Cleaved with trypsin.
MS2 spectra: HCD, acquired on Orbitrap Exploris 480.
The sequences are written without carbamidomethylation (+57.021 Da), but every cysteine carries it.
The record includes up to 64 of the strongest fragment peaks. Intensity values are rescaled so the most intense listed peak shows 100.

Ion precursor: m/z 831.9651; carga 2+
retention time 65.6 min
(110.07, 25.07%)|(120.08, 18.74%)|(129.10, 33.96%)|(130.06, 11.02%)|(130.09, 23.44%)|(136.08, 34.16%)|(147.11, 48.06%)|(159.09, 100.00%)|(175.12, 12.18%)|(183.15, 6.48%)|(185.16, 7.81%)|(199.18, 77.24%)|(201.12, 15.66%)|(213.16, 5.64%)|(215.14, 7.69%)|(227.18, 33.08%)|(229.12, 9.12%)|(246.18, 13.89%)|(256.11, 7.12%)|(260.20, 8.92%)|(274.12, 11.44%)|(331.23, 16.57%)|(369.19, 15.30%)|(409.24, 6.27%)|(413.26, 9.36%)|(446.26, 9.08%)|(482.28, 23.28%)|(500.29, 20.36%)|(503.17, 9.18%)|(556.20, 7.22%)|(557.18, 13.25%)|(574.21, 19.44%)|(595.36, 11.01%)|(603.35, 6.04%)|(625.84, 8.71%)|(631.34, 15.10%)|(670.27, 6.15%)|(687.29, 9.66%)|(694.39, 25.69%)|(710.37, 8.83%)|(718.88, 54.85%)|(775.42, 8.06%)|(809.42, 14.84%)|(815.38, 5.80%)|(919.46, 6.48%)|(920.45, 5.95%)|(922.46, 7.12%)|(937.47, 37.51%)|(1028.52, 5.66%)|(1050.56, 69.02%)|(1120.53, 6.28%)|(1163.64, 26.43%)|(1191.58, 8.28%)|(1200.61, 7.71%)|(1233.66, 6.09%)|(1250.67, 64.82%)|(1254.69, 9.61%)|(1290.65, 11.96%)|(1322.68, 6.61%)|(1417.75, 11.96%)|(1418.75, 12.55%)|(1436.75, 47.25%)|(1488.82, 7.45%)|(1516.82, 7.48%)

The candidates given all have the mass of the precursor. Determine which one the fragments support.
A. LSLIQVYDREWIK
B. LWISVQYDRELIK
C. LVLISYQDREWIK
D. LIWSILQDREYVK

LIWSILQDREYVK (D). Totals of matched b and y ions: 5 for A, 10 for B, 5 for C and 19 for D.

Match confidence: 99%
Interpreted peaks:
mz,ion
129.10,y1-H2O
130.09,y1-NH3
136.08,imm(Y)
147.11,y1
159.09,imm(W)
199.18,a2
201.12,SI internal
227.18,b2
246.18,y2
256.11,WS-H2O internal
274.12,WS internal
409.24,y3
413.26,b3
482.28,b4-H2O
500.29,b4
595.36,b5-H2O
625.84,y10^2
694.39,y5
710.37,y11-NH3^2
718.88,y11^2
775.42,y12^2
809.42,y6
919.46,y7-H2O
920.45,y7-NH3
937.47,y7
1050.56,y8
1163.64,y9
1250.67,y10
1254.69,b10
1417.75,b11
1418.75,y11-H2O
1436.75,y11
1488.82,a12
1516.82,b12